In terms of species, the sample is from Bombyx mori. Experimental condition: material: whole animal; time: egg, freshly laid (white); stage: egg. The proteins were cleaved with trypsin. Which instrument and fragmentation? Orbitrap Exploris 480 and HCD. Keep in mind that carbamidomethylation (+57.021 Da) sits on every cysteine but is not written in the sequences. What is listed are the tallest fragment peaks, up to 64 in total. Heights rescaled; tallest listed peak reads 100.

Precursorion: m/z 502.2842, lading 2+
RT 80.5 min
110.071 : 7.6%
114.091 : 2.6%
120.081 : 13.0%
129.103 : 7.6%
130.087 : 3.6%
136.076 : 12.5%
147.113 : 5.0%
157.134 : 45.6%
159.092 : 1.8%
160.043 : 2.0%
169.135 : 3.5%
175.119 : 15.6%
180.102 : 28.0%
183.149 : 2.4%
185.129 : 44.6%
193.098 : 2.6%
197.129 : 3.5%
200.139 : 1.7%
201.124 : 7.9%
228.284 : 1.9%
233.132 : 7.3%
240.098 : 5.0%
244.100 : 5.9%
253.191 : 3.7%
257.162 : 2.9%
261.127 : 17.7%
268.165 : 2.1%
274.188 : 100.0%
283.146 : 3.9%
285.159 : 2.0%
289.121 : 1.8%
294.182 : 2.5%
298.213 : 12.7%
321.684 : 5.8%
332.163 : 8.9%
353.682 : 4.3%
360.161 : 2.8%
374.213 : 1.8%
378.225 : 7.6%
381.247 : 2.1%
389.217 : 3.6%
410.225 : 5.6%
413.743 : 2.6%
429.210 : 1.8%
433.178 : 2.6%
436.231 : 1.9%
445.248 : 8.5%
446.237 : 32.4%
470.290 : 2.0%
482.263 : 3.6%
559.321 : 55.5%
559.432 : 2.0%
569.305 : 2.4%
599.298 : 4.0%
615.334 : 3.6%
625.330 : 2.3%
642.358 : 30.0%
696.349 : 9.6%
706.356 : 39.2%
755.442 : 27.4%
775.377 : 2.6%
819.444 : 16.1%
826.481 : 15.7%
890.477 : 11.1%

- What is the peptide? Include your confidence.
  LALM(+15.99)IGDVR
Confidence in the match: 0.99
Could also be: -

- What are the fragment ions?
  - 274.188: y2
- 559.321: y5
- 157.134: a2
- 185.129: b2
- 706.356: y6
- 446.237: y4
- 642.358: y6-CH4SO
- 755.442: y7-CH4SO
- 261.127: internal-LM(+15.99)
- 819.444: y7
- 826.481: y8-CH4SO
- 175.119: y1
- 298.213: b3
- 890.477: y8
- 332.163: internal-ALM(+15.99)
- 445.248: b4
- 378.225: y7-CH4SO++
- 233.132: internal-LM(+15.99)-CO
- 321.684: y6-CH4SO++
- 410.225: y7++
- 353.682: y6++
- 389.217: y3
- 257.162: y2-NH3
- 433.178: internal-M(+15.99)IGD
- 381.247: b4-CH4SO
- 374.213: internal-LM(+15.99)I
- 429.210: y4-NH3